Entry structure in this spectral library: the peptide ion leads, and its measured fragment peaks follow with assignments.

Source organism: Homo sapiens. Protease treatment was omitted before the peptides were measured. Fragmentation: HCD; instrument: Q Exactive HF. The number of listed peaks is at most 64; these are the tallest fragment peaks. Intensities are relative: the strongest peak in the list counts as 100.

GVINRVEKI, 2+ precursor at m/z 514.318
> 72.0815   20 immonium V
> 74.0606   4
> 84.0451   13 immonium E-18
> 84.0814   21 immonium K-17
> 86.0971   100 immonium L/I
> 87.0558   4 immonium N
> 101.0715   6
> 102.0555   29 immonium E
> 110.0717   10
> 116.0708   4
> 118.0864   4
> 120.0812   14
> 129.1026   81 a(2)
> 130.0501   5
> 132.1022   61 y(1)
> 136.0759   9
> 143.1181   4
> 147.1129   4
> 157.0974   11 b(2)
> 157.1338   21
> 166.0537   13
> 173.0920   7
> 173.1287   6
> 185.1290   10
> 189.0872   6
> 197.1287   8
> 199.0717   8
> 201.0873   8
> 201.1231   3
> 203.1027   6
> 211.8393   8
> 213.0873   4
> 213.1233   4
> 217.0818   10
> 221.1037   13
> 226.1191   10
> 231.0977   5
> 240.1346   7
> 243.1341   20
> 254.1500   5
> 256.1448   3
> 260.1971   9 y(2)
> 277.0859   4
> 284.1400   9
> 316.1142   5
> 344.1096   4
> 374.1389   6
> 391.1648   16
> 399.1672   10
> 436.2728   9 y(7)(2+)
> 457.7761   15
> 464.1641   6
> 498.8418   4
> 505.3123   5 parent-18(2+)
> 505.8030   4 parent-17(2+)
> 540.3253   4 b(5)
> 612.3500   4
> 627.3574   7
> 639.3948   5 b(6)
> 740.4426   14 y(6)-18
> 758.4532   12 y(6)
> 768.4369   20 b(7)
> 871.5358   14 y(7)
> 896.5309   4 b(8)
Match confidence: high

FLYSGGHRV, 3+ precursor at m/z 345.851
> 72.0815   8 immonium V
> 74.0607   2
> 84.0814   4
> 86.0971   47 immonium L/I
> 91.0548   2
> 98.9848   26
> 110.0718   5 immonium H
> 120.0812   100 immonium F
> 122.0814   3
> 129.1026   7
> 136.0760   80 immonium Y
> 173.1288   28
> 174.1030   9
> 174.9925   39
> 176.9896   20
> 178.0863   4
> 187.1077   4
> 200.0709   3
> 201.1236   5
> 213.0501   4
> 215.1031   4
> 218.0925   8
> 223.1082   15 int YS-28
> 226.1553   2
> 229.1180   2
> 233.1652   24 a(2)
> 249.1602   20 int LY-28
> 251.0004   15
> 251.1032   5 int YS
> 252.9976   28
> 260.1738   3
> 263.1491   8 y(5)(2+)
> 265.1184   4
> 270.1926   7
> 272.0341   2
> 277.1546   4 int LY
> 288.0024   2
> 297.6592   2 y(6)-18(2+)
> 298.9911   5
> 306.6648   15 y(6)(2+)
> 308.7005   3
> 327.6817   3
> 327.8087   16
> 327.8261   2
> 328.1759   6
> 329.0055   10
> 361.2202   3
> 368.6851   7
> 370.6778   3
> 379.6830   4 y(7)-17(2+)
> 388.1963   9 y(7)(2+)
> 411.2467   2 y(3)
> 418.2199   17
> 426.2206   3
> 460.2879   3
> 468.2692   5 y(4)
> 470.2709   4
> 513.2527   5
> 525.2903   25 y(5)
> 594.3101   2 y(6)-18
> 595.2965   3 y(6)-17
> 612.3221   51 y(6)
> 672.3674   7
> 775.3846   5 y(7)
Match confidence: high

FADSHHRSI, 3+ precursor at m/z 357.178
> 84.0452   2
> 84.0815   5
> 86.0971   18 immonium L/I
> 91.0581   25
> 93.0548   4
> 110.0719   14 immonium H
> 116.0712   3
> 120.0813   100 immonium F
> 129.1027   11
> 136.0623   6
> 147.0769   2
> 152.0571   4
> 159.0770   2 int AD-28
> 185.1654   2
> 187.0718   3 int AD
> 191.1185   8 a(2)
> 212.8760   4
> 225.0986   5 int SH
> 244.1298   4
> 250.0939   3
> 256.6508   3 y(4)(2+)
> 268.6383   3
> 270.9755   4
> 285.0101   11
> 287.0070   39
> 294.8498   2
> 305.0179   6
> 312.1544   4
> 312.8603   10
> 315.8483   12
> 324.9879   2
> 325.1805   12 y(5)(2+)
> 328.8185   3
> 328.8548   8
> 328.8734   2
> 329.1943   2
> 333.8588   12
> 338.8027   5
> 341.0176   7
> 341.8638   3
> 342.9976   3
> 359.0292   40
> 359.6910   2 y(6)-18(2+)
> 368.6967   19 y(6)(2+)
> 369.6685   5
> 374.7848   2
> 375.0786   10
> 375.2356   7 y(3)
> 382.9594   3
> 383.1677   4
> 386.7433   6
> 396.1815   4
> 405.1870   13
> 426.2106   11 y(7)(2+)
> 428.2440   7
> 428.7461   7
> 452.7241   5 y(8)-18(2+)
> 461.7289   29 y(8)(2+)
> 479.7757   10
> 484.7868   13
> 485.2879   19
> 512.2950   23 y(4)
> 649.3545   4 y(5)
> 736.3846   2 y(6)
Match confidence: high

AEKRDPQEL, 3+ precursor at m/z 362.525
> 84.0451   25 immonium E-18
> 84.0815   12 immonium K-17
> 86.0971   100 immonium L/I
> 102.0555   27 immonium E
> 102.0921   8
> 104.0713   5
> 110.0719   12
> 112.0511   36
> 115.0871   9
> 120.0813   6
> 122.0816   10
> 129.1026   23
> 132.1022   69 y(1)
> 136.0621   34
> 141.1024   8
> 143.1181   7
> 150.0777   8
> 155.0819   8
> 172.0970   8
> 173.0924   32 a(2)
> 185.0925   8
> 187.0226   9
> 197.1288   15
> 201.0871   17 b(2)
> 203.1028   12
> 204.0493   82
> 208.0029   7
> 213.0873   10
> 226.1186   14
> 231.0981   15
> 233.1499   6
> 243.1343   16 y(2)-18
> 243.1904   5
> 251.0468   8
> 275.3885   6
> 285.8663   15
> 300.6586   13 b(5)(2+)
> 301.1563   7
> 338.1329   7
> 344.0177   6
> 349.1858   9 b(6)(2+)
> 356.1755   5
> 357.6989   14
> 359.0495   10
> 360.1779   7
> 369.1825   8
> 378.9627   6
> 385.5619   8
> 394.5685   6
> 395.6969   8
> 400.2312   5 int KRD
> 404.7015   23 b(7)-17(2+)
> 413.2147   9 b(7)(2+)
> 455.2257   6
> 460.2176   9
> 468.7310   9 b(8)-18(2+)
> 469.2235   14
> 477.7365   7 b(8)(2+)
> 600.3105   21 b(5)
> 608.3159   12
> 625.3433   7
> 711.3403   6
> 737.3568   8
> 754.3848   6
Match confidence: high